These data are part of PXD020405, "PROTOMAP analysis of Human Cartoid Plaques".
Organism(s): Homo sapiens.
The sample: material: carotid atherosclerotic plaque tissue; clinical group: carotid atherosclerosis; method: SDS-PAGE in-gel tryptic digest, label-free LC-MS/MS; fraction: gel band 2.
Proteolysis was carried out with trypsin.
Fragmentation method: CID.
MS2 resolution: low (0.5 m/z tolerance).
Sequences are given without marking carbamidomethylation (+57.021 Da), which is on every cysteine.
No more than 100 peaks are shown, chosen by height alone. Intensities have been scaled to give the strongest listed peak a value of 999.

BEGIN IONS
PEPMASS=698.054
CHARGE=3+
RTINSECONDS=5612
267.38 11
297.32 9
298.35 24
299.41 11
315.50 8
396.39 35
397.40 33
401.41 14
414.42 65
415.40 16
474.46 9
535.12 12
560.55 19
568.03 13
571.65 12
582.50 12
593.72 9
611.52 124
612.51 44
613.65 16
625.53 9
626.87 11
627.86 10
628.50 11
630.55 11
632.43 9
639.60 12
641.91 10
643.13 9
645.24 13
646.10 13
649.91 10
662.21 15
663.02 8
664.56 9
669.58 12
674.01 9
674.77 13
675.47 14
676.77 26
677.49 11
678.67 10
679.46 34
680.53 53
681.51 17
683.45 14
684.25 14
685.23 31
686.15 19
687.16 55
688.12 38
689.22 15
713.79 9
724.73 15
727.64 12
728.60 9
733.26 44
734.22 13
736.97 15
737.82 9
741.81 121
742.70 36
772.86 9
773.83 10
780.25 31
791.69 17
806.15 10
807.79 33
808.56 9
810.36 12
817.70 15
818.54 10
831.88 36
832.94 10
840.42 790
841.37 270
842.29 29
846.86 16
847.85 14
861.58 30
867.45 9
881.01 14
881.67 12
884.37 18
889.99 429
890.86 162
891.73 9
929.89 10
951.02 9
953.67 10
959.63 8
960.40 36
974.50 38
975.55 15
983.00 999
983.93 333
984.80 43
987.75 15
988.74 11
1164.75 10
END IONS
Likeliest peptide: KWVPYRVPNNNLPIPER
Match probability: 99%
Matched intensity: 53%
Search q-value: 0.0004
Source protein: Adipocyte enhancer-binding protein 1 (AEBP1, Q8IUX7)
Residues: 716-732
Organism: Homo sapiens
Order taken from the database: P4-L12, P13-R17
Fragment annotation: b_3 414.42, b_3 M+1 415.40, y_5 611.52, y_5 M+1 612.51, b_12++ 741.81, y_14++ 840.42, y_15++ 889.99, y_16++ 983.00